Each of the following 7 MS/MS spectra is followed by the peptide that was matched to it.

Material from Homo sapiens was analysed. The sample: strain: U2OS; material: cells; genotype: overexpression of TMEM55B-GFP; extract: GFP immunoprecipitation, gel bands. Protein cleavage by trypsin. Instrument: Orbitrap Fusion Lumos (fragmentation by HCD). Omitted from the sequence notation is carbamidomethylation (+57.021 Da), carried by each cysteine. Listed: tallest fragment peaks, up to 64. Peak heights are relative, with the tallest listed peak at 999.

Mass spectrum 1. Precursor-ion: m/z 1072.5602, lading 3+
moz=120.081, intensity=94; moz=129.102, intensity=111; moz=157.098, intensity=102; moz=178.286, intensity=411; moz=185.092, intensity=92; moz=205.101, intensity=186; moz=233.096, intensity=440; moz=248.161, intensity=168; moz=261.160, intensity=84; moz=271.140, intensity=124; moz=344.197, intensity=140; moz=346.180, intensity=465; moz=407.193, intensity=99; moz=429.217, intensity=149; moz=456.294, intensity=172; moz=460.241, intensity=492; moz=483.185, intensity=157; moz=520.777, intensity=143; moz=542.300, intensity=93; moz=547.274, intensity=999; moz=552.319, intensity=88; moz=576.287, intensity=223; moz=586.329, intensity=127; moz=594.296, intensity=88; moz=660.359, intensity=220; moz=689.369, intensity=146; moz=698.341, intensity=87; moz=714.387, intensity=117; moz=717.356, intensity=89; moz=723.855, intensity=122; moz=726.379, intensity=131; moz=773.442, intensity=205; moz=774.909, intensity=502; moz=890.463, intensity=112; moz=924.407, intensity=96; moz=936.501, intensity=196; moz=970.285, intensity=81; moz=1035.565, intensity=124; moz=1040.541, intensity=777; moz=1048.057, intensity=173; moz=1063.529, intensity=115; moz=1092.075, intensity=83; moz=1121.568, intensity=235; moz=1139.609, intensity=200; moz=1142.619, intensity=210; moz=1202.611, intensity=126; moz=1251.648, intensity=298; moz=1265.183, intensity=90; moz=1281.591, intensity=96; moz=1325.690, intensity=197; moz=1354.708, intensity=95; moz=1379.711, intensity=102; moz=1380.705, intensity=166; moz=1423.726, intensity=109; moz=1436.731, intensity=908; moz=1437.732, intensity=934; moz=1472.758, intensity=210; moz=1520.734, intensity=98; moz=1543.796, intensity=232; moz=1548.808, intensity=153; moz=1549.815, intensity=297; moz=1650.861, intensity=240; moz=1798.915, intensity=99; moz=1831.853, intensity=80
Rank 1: ISGIKDFSWSPGGNIIAFWVPEDKDIPAR
Est. probability: 90%
Mods: none; Precursor mass error: +4.2 ppm; Cleavages seen: 8 of 28; Protein's organism: Homo sapiens
Ion assignments: imm. F 120.081, y4 456.294, y9++ 520.777, b14++ 723.855, y9 1040.541, y19++ 1048.057, b10 1121.568, y10 1139.609, y11 1325.690, b25++ 1380.705, y12 1472.758, y13 1543.796

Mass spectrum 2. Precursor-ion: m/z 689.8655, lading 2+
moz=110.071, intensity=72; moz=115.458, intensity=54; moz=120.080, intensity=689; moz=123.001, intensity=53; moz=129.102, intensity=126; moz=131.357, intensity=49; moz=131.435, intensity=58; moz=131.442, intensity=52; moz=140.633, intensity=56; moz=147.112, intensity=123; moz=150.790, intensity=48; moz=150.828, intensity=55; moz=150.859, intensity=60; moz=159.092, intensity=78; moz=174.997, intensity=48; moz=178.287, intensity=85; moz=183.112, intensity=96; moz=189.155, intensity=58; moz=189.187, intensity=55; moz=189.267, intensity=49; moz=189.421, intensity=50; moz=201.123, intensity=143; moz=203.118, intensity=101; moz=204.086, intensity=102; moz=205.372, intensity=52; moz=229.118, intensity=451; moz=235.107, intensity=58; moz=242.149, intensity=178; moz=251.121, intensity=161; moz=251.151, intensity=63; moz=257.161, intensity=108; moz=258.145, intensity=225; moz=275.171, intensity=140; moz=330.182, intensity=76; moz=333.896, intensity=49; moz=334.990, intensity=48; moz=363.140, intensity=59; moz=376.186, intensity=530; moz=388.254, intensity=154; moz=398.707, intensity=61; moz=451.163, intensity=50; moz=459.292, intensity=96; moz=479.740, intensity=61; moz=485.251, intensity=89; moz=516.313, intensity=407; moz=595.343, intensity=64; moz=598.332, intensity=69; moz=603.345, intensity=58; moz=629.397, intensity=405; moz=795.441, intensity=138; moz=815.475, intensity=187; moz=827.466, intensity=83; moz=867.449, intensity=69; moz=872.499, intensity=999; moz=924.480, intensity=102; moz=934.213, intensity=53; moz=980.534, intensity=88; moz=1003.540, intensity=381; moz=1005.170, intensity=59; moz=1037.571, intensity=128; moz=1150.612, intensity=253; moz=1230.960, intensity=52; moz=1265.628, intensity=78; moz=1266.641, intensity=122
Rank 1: LDFMGWLGAIQK
Est. probability: 99%
Mods: none; Precursor mass error: +3.6 ppm; Cleavages seen: 11 of 11; Protein's organism: Homo sapiens
Ion assignments: imm. F 120.080, y1-H2O 129.102, y1 147.112, imm. W 159.092, a2 201.123, b2 229.118, int(IQ) 242.149, y2-H2O 257.161, y2-NH3 258.145, y2 275.171, b3 376.186, y3 388.254, int(DFMG) 451.163, y4 459.292, y5 516.313, y6 629.397, y7 815.475, y8 872.499, y9 1003.540, y10 1150.612, y11 1265.628, y11 iso1 1266.641

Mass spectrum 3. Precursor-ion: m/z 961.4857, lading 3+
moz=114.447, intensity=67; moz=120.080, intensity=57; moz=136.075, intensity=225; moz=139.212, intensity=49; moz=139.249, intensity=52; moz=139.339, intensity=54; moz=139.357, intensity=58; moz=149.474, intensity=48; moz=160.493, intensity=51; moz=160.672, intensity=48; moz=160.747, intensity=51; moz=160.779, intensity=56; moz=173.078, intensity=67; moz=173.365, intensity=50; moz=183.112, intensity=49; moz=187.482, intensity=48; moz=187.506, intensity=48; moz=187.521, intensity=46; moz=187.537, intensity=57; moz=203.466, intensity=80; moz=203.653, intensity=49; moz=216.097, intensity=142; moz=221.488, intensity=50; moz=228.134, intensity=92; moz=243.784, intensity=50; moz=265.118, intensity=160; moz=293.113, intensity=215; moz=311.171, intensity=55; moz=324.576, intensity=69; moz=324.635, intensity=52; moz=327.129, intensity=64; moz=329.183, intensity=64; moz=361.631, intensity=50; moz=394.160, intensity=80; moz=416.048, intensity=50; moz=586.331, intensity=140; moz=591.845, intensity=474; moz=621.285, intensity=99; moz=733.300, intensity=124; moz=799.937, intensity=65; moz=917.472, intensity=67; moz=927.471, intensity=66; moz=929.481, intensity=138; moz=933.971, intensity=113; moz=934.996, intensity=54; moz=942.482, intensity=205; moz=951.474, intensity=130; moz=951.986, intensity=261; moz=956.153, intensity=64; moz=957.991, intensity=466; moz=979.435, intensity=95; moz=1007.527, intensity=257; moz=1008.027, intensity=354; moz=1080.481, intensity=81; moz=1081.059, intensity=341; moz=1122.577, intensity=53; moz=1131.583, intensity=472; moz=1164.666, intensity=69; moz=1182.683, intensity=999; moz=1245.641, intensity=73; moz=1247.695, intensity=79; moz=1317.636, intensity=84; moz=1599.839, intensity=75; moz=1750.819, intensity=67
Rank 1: YETNLTFVGCVGMLDPPRIEVASSVK
Est. probability: 90%
Mods: only the fixed ones; Precursor mass error: -0.0 ppm; Cleavages seen: 9 of 25; Protein's organism: Homo sapiens
Ion assignments: imm. F 120.080, imm. Y 136.075, int(TN) 216.097, int(NL) 228.134, a2 265.118, b2 293.113, int(TNL-H2O) 311.171, int(TNL) 329.183, b3 394.160, y11++ 591.845, b5 621.285, y15++ 799.937, y17++ 929.481, y18++ 957.991, y19++ 1007.527, y19++ iso1 1008.027, y20++ 1081.059, y21-H2O++ 1122.577, y21++ 1131.583, y11-H2O 1164.666, y11 1182.683

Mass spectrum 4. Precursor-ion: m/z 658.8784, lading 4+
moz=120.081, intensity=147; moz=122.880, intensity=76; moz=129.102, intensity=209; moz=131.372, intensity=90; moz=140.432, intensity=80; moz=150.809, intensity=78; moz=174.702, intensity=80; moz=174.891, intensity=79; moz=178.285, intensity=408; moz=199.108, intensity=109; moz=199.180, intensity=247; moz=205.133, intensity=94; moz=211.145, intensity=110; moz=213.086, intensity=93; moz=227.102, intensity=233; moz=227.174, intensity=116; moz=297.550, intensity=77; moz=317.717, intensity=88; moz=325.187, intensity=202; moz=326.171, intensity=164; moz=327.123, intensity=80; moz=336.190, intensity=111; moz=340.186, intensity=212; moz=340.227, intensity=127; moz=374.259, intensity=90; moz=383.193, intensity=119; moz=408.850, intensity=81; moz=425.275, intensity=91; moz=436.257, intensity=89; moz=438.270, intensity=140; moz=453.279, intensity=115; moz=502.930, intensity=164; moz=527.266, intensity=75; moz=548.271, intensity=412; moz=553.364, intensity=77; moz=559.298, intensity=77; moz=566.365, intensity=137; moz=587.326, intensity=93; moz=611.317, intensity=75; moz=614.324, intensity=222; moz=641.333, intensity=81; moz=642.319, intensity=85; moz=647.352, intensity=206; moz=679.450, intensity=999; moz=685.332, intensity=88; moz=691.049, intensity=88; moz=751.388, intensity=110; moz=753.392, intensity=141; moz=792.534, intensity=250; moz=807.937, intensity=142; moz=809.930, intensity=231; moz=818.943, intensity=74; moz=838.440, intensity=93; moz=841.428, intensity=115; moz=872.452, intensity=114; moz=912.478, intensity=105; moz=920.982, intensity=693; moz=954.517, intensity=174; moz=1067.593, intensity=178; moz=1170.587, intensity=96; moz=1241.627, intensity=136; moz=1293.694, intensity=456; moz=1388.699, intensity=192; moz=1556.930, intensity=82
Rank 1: LLKPLNIPELLFATDRLHPDLGF
Est. probability: 99%
Mods: none; Precursor mass error: +2.1 ppm; Cleavages seen: 13 of 22; Protein's organism: Homo sapiens
Ion assignments: imm. F 120.081, int(PE-CO) 199.108, a2 199.180, int(PL) 211.145, int(PD) 213.086, int(PE) 227.102, b2 227.174, int(PLN) 325.187, int(PDL) 326.171, y3 336.190, int(IPE) 340.186, b6++ 340.227, int(PDLG) 383.193, int(PLNI) 438.270, int(KPLN) 453.279, y5 548.271, b10++ 566.365, y16+++ 614.324, b6 679.450, y6 685.332, y13++ 751.388, b7 792.534, y14++ 807.937, y15++ 872.452, y16-NH3++ 912.478, y16++ 920.982, y8 954.517, y10 1170.587, y11 1241.627, y12 1388.699

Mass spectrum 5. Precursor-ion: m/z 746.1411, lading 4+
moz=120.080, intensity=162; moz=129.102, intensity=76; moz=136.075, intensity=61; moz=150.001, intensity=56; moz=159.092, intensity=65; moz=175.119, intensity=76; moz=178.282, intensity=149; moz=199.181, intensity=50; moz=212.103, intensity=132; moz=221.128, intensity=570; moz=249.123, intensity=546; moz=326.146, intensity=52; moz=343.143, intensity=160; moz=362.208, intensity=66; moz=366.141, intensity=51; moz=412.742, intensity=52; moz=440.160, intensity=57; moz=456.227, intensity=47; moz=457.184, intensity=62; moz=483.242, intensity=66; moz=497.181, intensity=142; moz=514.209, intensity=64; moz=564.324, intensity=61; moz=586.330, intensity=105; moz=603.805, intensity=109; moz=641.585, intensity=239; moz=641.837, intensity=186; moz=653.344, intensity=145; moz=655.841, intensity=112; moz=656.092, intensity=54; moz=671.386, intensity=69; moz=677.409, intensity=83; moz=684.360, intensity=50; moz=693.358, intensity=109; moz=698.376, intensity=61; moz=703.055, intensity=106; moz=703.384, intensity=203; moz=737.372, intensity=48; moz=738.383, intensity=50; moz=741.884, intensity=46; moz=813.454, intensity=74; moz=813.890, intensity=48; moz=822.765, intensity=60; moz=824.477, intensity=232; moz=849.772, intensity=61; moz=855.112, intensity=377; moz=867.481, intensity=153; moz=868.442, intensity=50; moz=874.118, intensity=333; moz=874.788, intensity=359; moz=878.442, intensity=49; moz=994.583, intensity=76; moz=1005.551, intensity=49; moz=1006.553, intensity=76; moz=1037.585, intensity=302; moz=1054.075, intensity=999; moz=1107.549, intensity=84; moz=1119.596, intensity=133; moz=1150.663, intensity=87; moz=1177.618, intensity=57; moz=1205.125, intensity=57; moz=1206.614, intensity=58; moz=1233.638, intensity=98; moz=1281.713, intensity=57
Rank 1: TFIGPGGNMPGYLRPETAQGIFLNFKR
Est. probability: 99%
Mods: none; Precursor mass error: -1.0 ppm; Cleavages seen: 13 of 26; Protein's organism: Homo sapiens
Ion assignments: imm. F 120.080, imm. Y 136.075, y1 175.119, int(GPG) 212.103, a2 221.128, b2 249.123, int(PGGN) 326.146, int(NMP) 343.143, b3 362.208, y6++ 412.742, int(PGGNM) 457.184, y4 564.324, y24++++ 655.841, y24++++ iso1 656.092, y5 677.409, y18+++ 703.055, y12-H2O++ 703.384, prec-NH3++++ 741.884, y22+++ 822.765, y6 824.477, y23+++ 855.112, y24+++ 874.118, y8 994.583, y17++ 1005.551, y18++ 1054.075, y19++ 1119.596, y21++ 1205.125, y22++ 1233.638

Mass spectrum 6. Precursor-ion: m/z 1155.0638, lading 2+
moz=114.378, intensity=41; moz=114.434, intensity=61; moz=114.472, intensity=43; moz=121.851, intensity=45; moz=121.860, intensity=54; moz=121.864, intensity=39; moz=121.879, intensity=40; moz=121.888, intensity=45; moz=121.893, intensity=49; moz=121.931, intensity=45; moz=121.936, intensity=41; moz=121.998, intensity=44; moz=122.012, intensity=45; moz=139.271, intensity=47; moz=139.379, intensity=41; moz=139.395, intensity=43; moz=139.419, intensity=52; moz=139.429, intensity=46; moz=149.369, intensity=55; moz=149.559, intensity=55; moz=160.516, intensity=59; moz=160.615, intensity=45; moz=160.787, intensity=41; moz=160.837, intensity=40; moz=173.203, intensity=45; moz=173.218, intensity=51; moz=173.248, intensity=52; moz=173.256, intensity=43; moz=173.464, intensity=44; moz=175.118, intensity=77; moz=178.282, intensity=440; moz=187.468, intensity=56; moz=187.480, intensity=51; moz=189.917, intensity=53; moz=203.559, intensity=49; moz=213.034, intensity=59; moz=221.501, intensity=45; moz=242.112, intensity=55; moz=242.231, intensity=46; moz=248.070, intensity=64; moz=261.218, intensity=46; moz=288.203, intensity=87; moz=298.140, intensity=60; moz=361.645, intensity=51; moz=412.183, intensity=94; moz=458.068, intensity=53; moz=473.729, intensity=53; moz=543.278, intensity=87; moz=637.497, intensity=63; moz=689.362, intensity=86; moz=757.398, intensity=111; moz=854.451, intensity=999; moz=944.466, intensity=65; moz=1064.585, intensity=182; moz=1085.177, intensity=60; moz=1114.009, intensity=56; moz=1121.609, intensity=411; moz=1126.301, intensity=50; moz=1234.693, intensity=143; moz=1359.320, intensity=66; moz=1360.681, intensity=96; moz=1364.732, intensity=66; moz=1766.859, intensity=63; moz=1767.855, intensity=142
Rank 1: DLSNINCEELGPLPPGWEIR
Est. probability: 90%
Mods: only the fixed ones; Precursor mass error: -1.2 ppm; Cleavages seen: 8 of 19; Protein's organism: Homo sapiens
Ion assignments: y1 175.118, y2 288.203, b3-H2O 298.140, b4-H2O 412.183, b5 543.278, y6 757.398, y7 854.451, y9 1064.585, y10 1121.609, y11 1234.693, y15 1766.859

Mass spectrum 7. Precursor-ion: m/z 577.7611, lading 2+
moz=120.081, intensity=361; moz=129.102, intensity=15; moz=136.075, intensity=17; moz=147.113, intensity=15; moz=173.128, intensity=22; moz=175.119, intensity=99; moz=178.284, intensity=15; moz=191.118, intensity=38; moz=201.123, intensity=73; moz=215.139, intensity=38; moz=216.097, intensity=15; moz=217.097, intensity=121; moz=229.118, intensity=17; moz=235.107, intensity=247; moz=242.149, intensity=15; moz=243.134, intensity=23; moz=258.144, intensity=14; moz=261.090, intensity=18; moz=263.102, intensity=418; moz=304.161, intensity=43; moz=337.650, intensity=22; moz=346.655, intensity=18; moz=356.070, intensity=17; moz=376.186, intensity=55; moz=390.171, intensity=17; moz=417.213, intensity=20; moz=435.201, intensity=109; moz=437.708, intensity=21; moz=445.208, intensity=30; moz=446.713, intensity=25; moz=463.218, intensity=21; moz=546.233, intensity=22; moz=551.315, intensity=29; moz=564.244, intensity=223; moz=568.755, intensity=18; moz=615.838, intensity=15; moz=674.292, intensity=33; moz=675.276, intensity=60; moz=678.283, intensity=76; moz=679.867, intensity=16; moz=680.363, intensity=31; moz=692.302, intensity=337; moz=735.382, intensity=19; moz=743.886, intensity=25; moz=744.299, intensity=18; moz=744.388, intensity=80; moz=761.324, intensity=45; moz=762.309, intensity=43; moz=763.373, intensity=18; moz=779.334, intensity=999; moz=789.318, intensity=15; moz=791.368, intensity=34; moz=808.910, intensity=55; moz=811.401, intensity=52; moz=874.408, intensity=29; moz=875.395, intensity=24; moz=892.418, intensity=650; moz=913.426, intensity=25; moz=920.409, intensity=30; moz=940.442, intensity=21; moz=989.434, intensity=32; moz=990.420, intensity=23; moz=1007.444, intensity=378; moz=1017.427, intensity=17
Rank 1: FDLSQEMER
Est. probability: 99%
Mods: none; Precursor mass error: +0.2 ppm; Cleavages seen: 8 of 8; Protein's organism: Homo sapiens
Ion assignments: imm. F 120.081, int(LS-CO) 173.128, y1 175.119, int(LS) 201.123, int(SQ) 216.097, int(DL) 229.118, a2 235.107, int(EM) 261.090, b2 263.102, y2 304.161, y5-H2O++ 337.650, y5++ 346.655, b3 376.186, y6++ 390.171, y3 435.201, y7-H2O++ 437.708, b4-H2O 445.208, y7++ 446.713, b4 463.218, y4-H2O 546.233, y4 564.244, prec-H2O++ 568.755, y5-H2O 674.292, y5-NH3 675.276, y5 692.302, y6-H2O 761.324, y6-NH3 762.309, y6 779.334, y7-H2O 874.408, y7-NH3 875.395, y7 892.418, y8-H2O 989.434, y8-NH3 990.420, y8 1007.444